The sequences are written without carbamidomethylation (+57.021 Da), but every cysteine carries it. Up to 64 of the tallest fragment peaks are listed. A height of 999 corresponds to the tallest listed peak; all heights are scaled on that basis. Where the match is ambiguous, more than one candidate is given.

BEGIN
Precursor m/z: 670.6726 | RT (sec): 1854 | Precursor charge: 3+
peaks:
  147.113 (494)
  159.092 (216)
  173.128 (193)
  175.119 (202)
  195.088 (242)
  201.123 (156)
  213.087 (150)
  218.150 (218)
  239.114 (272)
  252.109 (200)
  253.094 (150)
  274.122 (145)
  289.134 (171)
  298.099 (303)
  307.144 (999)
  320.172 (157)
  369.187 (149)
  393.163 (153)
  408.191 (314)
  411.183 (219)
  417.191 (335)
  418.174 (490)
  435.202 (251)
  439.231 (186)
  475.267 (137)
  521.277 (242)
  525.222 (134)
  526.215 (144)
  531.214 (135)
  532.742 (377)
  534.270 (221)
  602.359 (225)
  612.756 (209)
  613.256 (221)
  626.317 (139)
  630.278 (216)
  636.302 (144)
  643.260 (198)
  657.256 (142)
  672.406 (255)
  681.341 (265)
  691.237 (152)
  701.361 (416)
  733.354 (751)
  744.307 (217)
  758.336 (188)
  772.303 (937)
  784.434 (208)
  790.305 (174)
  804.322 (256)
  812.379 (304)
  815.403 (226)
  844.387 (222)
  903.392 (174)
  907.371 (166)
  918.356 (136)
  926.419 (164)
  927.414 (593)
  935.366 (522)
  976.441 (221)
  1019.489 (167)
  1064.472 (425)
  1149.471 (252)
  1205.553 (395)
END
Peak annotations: y1 (147.113), y2 (218.150), y4 (475.267), y6 (701.361), y7 (815.403), b2 (239.114), b4 (439.231), y2-NH3 (201.123), Imm-W (159.092)
Matches:
  HTTVLQNTDGKNPEAWAK, 0.90
Modifications: none | Formula: C87H136N26O29 | Error: -0.3 ppm | Share of listed intensity explained: 14% | Order not shown by the fragments: H1-T2, T3-V4, L5-K11, P13-E14, A15-W16

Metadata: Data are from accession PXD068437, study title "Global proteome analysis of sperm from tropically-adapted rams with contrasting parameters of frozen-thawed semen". Organism of origin: Ovis aries. Sample details: strain: hair sheep. enzyme=trypsin. The mass spectrometer used for acquisition was Q Exactive Plus.